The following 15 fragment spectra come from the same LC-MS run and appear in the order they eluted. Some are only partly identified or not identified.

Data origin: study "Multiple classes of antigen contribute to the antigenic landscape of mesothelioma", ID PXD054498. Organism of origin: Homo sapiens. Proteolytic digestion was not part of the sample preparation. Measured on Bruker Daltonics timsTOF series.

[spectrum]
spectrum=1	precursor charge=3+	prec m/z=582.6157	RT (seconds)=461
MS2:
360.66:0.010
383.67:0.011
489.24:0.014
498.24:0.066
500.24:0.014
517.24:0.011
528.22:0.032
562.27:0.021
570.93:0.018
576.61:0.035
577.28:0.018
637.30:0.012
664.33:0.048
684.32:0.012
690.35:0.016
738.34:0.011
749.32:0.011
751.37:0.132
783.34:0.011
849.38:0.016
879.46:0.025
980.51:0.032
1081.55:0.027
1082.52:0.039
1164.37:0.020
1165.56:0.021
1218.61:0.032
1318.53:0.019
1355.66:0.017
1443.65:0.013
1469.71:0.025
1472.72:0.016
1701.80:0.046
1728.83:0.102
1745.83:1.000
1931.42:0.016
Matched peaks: none made
First choice: no reliable match

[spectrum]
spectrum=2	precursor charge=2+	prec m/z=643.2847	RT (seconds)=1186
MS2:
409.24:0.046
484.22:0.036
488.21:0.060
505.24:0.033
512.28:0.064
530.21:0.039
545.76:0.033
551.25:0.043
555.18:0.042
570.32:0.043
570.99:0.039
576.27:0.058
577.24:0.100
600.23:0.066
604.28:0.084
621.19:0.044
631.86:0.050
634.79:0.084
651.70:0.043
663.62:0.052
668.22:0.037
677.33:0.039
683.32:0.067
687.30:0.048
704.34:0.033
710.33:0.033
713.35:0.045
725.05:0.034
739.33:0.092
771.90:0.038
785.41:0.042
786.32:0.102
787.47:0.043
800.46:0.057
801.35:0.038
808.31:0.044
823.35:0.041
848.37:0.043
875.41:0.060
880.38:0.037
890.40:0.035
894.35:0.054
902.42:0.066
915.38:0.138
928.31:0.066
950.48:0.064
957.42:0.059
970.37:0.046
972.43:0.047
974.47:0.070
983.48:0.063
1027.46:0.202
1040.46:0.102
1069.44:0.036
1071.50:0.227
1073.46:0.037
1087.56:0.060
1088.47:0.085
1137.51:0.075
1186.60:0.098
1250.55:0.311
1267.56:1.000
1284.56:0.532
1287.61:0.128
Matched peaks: none made
First choice: none found

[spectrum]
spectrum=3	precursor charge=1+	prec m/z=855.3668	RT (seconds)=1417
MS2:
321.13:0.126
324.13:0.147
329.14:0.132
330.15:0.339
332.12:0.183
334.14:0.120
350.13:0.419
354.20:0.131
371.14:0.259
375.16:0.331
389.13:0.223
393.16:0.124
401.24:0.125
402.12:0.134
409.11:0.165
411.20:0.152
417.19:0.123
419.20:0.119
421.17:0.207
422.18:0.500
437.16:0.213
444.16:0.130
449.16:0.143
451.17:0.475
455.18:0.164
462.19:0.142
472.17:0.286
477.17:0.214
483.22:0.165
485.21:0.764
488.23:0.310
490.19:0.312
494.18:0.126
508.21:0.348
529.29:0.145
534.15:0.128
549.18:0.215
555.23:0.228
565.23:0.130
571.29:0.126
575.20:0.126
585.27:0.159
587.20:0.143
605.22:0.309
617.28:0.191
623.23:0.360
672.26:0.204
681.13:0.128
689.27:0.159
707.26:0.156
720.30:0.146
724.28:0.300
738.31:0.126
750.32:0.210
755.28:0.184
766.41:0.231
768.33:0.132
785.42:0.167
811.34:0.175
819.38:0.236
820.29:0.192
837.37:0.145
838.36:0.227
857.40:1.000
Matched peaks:
334.14: int FDA
350.13: b3
389.13: int DASD
417.19: y4-H2O
421.17: b4
488.23: y5-H2O
490.19: b5-H2O
508.21: b5
605.22: b6-H2O
623.23: b6
724.28: b7
750.32: y7-H2O
768.33: y7
837.37: precursor-H2O
838.36: precursor-NH3
First choice: SFDASDTL [good]
Calculated mass: 854.3658 Da
Cleavages seen: 6 of 7
Taxon: Homo sapiens

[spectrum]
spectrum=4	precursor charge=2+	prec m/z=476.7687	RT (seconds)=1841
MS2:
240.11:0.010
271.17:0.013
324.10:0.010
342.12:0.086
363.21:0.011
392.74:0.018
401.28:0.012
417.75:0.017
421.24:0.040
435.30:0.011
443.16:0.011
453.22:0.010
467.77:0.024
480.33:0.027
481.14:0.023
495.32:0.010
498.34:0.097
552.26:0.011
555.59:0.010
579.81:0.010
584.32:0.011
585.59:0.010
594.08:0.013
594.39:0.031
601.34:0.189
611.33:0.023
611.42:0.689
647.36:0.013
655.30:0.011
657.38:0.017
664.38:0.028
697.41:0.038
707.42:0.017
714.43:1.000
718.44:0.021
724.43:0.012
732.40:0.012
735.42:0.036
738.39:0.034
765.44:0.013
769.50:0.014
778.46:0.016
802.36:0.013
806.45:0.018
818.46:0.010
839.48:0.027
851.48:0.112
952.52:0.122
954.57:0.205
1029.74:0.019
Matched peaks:
271.17: y2-NH3
324.10: b3-H2O
342.12: b3
401.28: y3
467.77: precursor-H2O++
480.33: int PILR
552.26: b5
594.39: y5-NH3
611.42: y5
697.41: y6-NH3
714.43: y6
851.48: y7
952.52: precursor
First choice: THCPILRI [fair]

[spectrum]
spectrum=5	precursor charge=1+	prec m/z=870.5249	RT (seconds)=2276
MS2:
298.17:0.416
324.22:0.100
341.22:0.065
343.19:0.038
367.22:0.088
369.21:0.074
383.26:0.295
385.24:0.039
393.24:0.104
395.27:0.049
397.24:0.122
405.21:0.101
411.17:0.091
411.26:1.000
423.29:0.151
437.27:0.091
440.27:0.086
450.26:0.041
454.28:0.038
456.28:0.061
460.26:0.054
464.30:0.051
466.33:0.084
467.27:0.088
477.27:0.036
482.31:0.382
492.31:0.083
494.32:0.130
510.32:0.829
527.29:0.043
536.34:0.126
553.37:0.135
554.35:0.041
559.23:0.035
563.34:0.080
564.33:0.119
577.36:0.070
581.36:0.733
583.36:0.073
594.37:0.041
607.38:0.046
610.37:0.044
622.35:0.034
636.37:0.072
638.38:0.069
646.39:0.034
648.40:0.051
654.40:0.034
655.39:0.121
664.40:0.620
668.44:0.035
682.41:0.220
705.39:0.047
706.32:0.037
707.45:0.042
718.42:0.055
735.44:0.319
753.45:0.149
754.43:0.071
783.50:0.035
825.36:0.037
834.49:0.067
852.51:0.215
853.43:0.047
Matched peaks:
298.17: b3
324.22: int PIL
343.19: y4-H2O
383.26: a4
385.24: int LVAT
393.24: b4-H2O
411.26: b4
423.29: int PILV
460.26: y5
492.31: b5-H2O
494.32: int PILVA
510.32: b5
553.37: a6
563.34: b6-H2O
581.36: b6
664.40: b7-H2O
668.44: y7-H2O
682.41: b7
735.44: b8-H2O
753.45: b8
783.50: y8
852.51: precursor-H2O
First choice: SPILVATAV [good]
Calculated mass: 869.5222 Da
Cleavages seen: 7 of 8

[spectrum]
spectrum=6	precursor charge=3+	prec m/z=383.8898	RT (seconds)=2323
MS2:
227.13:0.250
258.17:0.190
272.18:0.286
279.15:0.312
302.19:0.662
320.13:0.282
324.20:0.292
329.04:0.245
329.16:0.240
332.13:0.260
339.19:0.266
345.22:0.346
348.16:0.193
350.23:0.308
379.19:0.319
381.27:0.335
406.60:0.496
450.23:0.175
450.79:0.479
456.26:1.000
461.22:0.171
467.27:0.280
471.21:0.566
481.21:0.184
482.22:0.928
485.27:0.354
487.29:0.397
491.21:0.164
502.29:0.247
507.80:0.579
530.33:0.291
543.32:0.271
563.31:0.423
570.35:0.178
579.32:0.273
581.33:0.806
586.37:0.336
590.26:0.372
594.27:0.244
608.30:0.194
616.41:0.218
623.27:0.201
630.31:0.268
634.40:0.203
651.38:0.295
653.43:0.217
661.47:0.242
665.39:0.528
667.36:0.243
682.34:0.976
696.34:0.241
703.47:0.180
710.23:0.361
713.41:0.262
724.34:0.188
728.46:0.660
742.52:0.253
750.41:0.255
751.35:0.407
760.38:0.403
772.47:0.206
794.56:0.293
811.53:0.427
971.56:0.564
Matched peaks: none made
First choice: no peptide assigned

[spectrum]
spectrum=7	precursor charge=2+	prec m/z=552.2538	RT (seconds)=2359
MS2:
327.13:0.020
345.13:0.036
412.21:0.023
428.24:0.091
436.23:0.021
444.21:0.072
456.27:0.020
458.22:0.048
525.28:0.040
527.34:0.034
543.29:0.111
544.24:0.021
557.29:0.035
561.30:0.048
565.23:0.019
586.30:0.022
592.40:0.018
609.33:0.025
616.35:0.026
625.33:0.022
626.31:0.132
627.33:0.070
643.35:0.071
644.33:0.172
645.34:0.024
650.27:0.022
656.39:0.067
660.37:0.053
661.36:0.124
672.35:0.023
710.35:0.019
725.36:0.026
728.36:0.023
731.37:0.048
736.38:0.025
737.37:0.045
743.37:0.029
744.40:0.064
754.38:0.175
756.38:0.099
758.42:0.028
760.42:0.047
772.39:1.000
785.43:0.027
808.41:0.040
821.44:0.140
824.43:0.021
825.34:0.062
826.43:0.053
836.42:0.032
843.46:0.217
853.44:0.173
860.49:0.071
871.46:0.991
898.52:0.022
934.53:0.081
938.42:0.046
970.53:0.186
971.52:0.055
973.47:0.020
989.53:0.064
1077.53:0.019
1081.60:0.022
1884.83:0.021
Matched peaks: none made
First choice: unknown

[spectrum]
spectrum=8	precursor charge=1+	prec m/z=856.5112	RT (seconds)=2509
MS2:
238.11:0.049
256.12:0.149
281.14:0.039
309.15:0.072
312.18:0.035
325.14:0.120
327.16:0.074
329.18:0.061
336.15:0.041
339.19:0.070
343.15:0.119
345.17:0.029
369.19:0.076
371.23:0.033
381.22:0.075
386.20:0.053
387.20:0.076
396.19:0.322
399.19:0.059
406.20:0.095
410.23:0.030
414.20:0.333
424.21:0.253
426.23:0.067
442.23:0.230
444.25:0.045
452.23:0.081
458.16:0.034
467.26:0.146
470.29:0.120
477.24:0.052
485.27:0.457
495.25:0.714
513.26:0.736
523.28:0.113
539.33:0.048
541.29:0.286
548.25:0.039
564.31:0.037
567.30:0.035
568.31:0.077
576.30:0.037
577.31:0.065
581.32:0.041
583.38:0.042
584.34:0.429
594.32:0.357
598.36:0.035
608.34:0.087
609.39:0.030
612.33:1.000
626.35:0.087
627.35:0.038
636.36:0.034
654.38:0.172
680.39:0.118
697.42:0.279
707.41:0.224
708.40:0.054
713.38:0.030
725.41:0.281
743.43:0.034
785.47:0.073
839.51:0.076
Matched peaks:
309.15: b4-H2O
327.16: b4
343.15: int PSAS
345.17: int SASV
396.19: b5-H2O
442.23: int PSASV
485.27: a6
495.25: b6-H2O
513.26: b6
541.29: int PSASVV
583.38: y6-H2O
584.34: a7
594.32: b7-H2O
612.33: b7
697.42: a8
707.41: b8-H2O
708.40: b8-H2O 13C
725.41: b8
785.47: y8
First choice: APSASVVLL [good]
Calculated mass: 855.5066 Da
Cleavages seen: 5 of 8
Taxon: Homo sapiens

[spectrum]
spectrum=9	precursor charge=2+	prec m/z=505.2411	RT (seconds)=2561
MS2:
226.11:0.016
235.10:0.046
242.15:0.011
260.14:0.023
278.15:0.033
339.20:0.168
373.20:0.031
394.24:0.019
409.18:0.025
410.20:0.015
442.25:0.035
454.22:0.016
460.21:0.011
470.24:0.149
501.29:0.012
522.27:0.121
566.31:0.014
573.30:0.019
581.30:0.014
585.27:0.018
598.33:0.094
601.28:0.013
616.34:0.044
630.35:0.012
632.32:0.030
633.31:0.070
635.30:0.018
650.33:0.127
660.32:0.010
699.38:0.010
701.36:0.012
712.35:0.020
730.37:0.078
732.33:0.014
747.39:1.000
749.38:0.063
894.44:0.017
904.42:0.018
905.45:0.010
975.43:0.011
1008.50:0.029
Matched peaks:
226.11: int PQ
235.10: a2
242.15: int QL
260.14: y2-H2O
278.15: y2
339.20: int PQL
409.18: y3
470.24: int PQLM
501.29: int QLMK
522.27: y4
573.30: a5
598.33: int PQLMK
601.28: b5
633.31: y5-NH3
650.33: y5
730.37: y6-NH3
732.33: b6
747.39: y6
894.44: y7
First choice: DFPQLMKM [firm]
Calculated mass: 1008.4773 Da
Cleavages seen: 6 of 7
Taxon: Homo sapiens

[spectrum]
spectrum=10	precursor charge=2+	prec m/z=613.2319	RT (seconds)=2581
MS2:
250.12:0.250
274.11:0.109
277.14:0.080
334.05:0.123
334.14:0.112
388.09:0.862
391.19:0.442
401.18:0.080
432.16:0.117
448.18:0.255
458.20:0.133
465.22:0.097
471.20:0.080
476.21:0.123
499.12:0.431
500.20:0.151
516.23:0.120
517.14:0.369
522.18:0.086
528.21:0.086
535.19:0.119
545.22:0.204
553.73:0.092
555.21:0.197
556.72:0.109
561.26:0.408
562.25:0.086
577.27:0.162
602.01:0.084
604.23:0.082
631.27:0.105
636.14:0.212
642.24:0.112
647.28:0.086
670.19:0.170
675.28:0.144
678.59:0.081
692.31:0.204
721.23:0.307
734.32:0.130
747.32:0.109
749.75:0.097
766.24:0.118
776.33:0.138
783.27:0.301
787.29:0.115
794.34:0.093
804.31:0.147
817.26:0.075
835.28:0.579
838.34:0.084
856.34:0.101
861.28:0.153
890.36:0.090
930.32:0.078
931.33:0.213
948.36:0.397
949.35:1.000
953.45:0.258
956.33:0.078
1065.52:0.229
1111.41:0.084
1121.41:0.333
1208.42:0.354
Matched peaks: none made
First choice: unknown

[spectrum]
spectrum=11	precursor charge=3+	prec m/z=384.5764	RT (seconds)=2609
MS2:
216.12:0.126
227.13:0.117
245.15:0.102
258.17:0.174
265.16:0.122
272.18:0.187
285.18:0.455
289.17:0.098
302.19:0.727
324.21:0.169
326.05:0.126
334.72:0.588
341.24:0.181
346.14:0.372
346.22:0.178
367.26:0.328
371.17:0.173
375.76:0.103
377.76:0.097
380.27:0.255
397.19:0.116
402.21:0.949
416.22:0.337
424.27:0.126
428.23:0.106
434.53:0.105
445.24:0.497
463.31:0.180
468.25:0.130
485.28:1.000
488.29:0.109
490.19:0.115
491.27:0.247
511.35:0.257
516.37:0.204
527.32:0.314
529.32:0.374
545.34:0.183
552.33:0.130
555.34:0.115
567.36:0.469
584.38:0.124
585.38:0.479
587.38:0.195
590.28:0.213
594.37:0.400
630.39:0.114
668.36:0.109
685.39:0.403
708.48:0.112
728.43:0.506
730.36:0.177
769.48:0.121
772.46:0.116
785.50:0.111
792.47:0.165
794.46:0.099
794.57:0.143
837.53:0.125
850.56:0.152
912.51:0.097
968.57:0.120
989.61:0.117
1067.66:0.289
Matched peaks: none made
First choice: none found

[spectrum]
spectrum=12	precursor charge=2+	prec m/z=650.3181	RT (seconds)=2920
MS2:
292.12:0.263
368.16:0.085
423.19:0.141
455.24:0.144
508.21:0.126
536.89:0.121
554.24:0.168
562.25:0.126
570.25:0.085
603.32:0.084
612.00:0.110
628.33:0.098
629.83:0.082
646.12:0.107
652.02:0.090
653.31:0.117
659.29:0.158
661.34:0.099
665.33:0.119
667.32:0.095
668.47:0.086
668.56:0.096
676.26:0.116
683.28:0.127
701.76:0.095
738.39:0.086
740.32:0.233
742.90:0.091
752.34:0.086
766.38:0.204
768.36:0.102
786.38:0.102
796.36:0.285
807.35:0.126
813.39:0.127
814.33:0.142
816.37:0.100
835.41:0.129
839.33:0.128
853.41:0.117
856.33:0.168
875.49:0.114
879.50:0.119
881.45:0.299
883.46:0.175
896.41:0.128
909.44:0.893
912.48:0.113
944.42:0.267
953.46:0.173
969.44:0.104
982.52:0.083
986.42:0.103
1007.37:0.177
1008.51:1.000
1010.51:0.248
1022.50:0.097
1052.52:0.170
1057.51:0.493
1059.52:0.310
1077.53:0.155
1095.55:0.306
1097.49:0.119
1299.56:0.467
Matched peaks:
423.19: int DHGI
768.36: a7
796.36: b7
813.39: y7
881.45: a8
909.44: b8
944.42: y8
1008.51: b9
1057.51: y9
1077.53: b10-H2O
1095.55: b10
First choice: LELMDHGIVSW [firm]
Calculated mass: 1298.6329 Da
Cleavages seen: 7 of 10
Taxon: Homo sapiens

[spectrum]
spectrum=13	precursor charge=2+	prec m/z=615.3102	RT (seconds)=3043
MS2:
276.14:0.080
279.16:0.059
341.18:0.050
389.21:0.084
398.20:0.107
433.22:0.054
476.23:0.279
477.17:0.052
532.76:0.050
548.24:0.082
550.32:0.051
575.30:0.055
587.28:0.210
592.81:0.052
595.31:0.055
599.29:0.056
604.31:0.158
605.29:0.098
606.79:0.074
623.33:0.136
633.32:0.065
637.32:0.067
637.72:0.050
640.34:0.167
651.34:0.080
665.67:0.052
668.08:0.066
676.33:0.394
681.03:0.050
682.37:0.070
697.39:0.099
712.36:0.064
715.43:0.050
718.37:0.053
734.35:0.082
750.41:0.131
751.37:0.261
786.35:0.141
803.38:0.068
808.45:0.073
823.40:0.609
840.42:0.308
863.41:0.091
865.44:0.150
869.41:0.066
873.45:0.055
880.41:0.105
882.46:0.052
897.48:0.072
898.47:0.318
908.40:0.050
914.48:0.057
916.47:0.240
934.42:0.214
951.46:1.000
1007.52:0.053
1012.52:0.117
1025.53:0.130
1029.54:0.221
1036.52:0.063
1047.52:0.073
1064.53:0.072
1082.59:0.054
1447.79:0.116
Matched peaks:
279.16: y2
389.21: y3-H2O
433.22: y7-NH3++
476.23: b8++
532.76: b9++
587.28: b5-H2O
605.29: b5
606.79: precursor-NH3++
676.33: b6
823.40: b7
865.44: y7-NH3
882.46: y7
934.42: b8-NH3
951.46: b8
1012.52: y8-NH3
1029.54: y8
1047.52: b9-NH3
1064.53: b9
First choice: AEFKEAFQLF [good]
Calculated mass: 1228.6128 Da
Cleavages seen: 7 of 9

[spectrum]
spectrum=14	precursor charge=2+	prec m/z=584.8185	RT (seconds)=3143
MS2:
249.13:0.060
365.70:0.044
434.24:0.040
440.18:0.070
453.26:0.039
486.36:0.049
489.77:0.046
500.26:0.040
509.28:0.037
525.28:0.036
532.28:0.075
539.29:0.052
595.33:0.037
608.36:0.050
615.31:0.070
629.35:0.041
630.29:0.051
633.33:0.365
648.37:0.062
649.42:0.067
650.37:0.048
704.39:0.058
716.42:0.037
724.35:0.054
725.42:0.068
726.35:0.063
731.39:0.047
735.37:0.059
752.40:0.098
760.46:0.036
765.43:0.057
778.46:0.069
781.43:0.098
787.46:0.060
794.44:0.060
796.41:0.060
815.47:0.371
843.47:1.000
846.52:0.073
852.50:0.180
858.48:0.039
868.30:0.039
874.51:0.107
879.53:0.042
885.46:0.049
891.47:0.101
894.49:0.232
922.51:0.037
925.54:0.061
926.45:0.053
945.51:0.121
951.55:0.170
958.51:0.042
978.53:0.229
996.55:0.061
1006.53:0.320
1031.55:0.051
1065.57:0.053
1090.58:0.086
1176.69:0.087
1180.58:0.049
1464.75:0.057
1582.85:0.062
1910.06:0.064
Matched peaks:
486.36: y4
649.42: y5
760.46: y6-H2O
778.46: y6
925.54: y7
First choice: NEFEYLKLL [good]
Calculated mass: 1167.6176 Da
Cleavages seen: 4 of 8
Taxon: Homo sapiens

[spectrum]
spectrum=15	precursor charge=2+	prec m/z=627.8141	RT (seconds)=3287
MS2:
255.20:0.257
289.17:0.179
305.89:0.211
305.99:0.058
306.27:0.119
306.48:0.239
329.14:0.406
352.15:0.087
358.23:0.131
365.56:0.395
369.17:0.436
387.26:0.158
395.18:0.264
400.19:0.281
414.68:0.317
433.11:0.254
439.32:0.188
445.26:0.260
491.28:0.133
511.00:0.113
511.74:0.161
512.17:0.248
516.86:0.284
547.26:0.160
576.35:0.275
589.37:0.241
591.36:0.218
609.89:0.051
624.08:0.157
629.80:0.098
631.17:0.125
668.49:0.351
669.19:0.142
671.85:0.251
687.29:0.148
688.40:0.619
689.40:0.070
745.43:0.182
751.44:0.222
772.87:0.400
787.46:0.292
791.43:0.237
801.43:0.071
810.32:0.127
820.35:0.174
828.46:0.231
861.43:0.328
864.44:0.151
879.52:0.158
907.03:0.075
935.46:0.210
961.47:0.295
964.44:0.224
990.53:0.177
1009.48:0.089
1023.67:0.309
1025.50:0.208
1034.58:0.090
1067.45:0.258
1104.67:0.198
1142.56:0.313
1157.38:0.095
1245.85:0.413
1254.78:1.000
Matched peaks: none made
First choice: not identified